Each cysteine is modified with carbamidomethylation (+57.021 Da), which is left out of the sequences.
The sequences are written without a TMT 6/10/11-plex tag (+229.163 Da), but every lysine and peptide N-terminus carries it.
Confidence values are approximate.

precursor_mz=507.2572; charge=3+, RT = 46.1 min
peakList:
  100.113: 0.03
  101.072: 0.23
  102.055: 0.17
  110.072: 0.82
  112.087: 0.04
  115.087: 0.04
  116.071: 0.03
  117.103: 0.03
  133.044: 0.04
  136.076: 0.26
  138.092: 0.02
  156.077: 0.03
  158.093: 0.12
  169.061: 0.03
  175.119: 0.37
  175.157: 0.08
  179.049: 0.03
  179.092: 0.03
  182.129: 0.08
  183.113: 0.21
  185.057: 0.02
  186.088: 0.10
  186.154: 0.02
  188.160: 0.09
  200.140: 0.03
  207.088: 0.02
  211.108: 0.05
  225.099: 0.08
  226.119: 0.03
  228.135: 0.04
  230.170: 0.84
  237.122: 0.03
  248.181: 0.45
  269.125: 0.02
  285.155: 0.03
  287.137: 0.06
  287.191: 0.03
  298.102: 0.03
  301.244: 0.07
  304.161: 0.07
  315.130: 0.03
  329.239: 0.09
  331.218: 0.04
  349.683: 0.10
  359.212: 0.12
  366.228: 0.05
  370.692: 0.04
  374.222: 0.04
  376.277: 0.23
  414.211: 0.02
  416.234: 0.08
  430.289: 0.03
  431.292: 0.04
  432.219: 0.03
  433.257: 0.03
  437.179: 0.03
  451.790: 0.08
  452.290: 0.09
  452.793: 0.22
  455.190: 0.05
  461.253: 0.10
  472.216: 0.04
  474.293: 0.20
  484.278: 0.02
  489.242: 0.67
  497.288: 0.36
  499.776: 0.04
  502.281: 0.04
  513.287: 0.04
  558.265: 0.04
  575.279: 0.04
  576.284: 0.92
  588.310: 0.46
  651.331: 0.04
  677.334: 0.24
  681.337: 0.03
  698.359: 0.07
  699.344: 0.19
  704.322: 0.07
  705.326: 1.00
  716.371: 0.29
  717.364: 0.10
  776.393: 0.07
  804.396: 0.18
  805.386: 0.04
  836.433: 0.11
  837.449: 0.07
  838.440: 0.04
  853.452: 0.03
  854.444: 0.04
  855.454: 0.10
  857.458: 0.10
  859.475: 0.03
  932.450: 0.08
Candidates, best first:
* SGSDEVQVGQER, probability 0.99
Modifications: only the fixed ones
Molecular formula: C58[13C]4H103N18[15N]O25
Precursor mass error: +1.4 ppm
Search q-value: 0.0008
Taxon: Felis catus
Observed mass: 1518.750 Da
Peaks accounted for:
- b5, 705.33
- b4, 576.28
- whole tag, 230.17
- y4, 489.24
- y5, 588.31
- y1, 175.12
- y6, 716.37
- a5, 677.33
- imm. Q, 101.07
- y6-NH3, 699.34
- b6, 804.40
- imm. E, 102.06
- y1-NH3, 158.09
- b3, 461.25
- GQ internal, 186.09
- y6-H2O++, 349.68
- b7, 932.45
- y2, 304.16
- y6-H2O, 698.36
- y2-NH3, 287.14
- b2, 374.22
- imm. R-NH3, 112.09
- y4-NH3, 472.22
- VQ internal, 228.14
- QVG internal, 285.16
- GQE internal, 315.13
- VQ-CO internal, 200.14
- y3, 432.22
- a3, 433.26
- y3-H2O, 414.21

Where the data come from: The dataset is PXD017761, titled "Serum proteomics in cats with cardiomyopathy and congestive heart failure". The sample was prepared from Felis catus. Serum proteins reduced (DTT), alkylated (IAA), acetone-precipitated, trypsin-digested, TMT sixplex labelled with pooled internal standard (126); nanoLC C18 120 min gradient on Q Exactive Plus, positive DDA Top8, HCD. The sample: material: serum. Digestion was done with trypsin.